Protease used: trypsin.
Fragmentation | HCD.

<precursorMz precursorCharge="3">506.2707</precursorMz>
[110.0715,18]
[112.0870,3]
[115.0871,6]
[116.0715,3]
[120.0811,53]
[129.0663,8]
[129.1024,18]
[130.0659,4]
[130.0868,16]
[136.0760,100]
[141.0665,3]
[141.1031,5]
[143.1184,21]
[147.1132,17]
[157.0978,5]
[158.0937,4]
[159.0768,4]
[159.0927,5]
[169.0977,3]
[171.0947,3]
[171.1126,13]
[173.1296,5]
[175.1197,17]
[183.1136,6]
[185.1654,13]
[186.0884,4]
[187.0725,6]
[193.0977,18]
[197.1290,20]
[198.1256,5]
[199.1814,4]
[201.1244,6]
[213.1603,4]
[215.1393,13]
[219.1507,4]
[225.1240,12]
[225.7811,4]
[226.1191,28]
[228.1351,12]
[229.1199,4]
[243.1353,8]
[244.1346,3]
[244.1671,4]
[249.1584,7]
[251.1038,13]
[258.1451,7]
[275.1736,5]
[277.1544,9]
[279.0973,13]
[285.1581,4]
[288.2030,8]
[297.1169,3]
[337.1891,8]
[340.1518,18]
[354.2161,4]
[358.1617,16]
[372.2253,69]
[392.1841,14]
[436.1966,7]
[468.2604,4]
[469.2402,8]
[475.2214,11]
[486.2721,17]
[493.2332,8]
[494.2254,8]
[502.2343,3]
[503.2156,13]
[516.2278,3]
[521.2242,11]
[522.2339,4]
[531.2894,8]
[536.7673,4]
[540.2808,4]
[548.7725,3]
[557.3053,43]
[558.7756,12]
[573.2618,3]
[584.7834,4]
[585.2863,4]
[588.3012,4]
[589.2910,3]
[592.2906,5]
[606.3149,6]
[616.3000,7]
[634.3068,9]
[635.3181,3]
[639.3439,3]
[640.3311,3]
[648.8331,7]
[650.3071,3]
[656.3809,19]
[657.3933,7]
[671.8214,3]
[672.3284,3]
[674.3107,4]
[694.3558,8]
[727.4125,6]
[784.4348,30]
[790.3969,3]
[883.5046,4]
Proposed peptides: {"ELDYLVGAVANPQK": 0.99}
PTMs: none
Theoretical neutral mass: 1515.7933 Da
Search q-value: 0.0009
Precursor neutral mass: 1515.790 Da
Order not shown by the fragments: E1-L2
Assignments:
* 129.0663 = internal GA
* 129.1024 = y1-H2O+
* 130.0868 = y1-NH3+
* 136.0760 = imm. Y
* 143.1184 = internal AV-CO
* 147.1132 = y1+
* 157.0978 = internal VG
* 158.0937 = internal AN-CO
* 171.1126 = internal AV
* 185.1654 = internal LV-CO
* 186.0884 = internal AN
* 198.1256 = internal PQ-CO
* 201.1244 = internal LD-CO
* 213.1603 = internal LV
* 215.1393 = a2+
* 225.1240 = b2-H2O+
* 226.1191 = internal PQ
* 228.1351 = internal VGA
* 229.1199 = internal LD
* 243.1353 = b2+
* 249.1584 = internal YL-CO
* 251.1038 = internal DY-CO
* 258.1451 = y2-NH3+
* 275.1736 = y2+
* 277.1544 = internal YL
* 279.0973 = internal DY
* 285.1581 = internal VAN
* 340.1518 = b3-H2O+
* 354.2161 = y3-H2O+
* 358.1617 = b3+
* 372.2253 = y3+
* 392.1841 = internal LDY
* 468.2604 = y4-H2O+
* 469.2402 = y4-NH3+
* 486.2721 = y4+
* 493.2332 = a4+
* 503.2156 = b4-H2O+
* 521.2242 = b4+
* 540.2808 = y5-NH3+
* 557.3053 = y5+
* 606.3149 = a5+
* 616.3000 = b5-H2O+
* 634.3068 = b5+
* 639.3439 = y6-NH3+
* 656.3809 = y6+
* 727.4125 = y7+
* 784.4348 = y8+
* 790.3969 = b7+
* 883.5046 = y9+